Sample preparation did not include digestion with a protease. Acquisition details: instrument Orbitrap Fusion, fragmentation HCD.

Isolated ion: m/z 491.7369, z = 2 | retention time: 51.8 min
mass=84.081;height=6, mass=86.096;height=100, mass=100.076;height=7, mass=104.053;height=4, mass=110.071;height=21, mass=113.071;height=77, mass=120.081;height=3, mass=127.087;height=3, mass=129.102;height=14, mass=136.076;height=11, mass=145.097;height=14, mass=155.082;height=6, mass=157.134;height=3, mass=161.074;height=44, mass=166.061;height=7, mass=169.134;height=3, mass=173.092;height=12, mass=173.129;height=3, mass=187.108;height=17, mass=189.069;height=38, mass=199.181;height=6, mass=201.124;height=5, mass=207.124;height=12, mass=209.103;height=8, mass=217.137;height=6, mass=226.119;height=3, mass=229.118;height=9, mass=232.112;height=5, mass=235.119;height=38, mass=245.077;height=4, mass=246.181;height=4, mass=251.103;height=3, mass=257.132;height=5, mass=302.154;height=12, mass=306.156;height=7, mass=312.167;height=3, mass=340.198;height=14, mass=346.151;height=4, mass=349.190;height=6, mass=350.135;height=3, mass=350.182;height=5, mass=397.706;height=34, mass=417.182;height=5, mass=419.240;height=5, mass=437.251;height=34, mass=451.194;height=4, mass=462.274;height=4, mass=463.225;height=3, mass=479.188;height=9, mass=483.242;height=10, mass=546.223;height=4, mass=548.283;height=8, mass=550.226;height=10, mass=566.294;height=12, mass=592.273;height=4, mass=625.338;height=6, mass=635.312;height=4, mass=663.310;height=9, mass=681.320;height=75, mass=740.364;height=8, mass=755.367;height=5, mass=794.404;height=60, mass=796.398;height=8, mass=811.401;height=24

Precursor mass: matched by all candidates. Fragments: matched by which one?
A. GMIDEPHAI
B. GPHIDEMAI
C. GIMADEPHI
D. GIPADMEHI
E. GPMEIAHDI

Final answer: A, GMIDEPHAI. Totals of matched b and y ions: 11 for A, 2 for B, 3 for C, 1 for D and 2 for E.

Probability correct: 0.99
Explained peaks: 340.20: y3 | 437.25: y4 | 566.29: y5 | 681.32: y6 | 794.40: y7 | 397.71: y7^2+ | 463.23: y8^2+ | 189.07: b2 | 302.15: b3 | 417.18: b4 | 546.22: b5 | 419.24: y4-18 | 548.28: y5-18 | 663.31: y6-18 | 161.07: a2 | 201.12: int. ID-28 | 207.12: int. PH-28 | 209.10: int. HA | 229.12: int. ID | 235.12: int. PH | 245.08: int. DE | 306.16: int. PHA | 479.19: int. DEPH | 86.10: imm(L/I) | 104.05: imm(M) | 110.07: imm(H)
Likely co-fragmented peptide: ATADYICKV (2+), giving 173.09: b2 | 246.18: y2 | 349.19: y3 | 462.27: y4 | 625.34: y5 | 740.36: y6 | 811.40: y7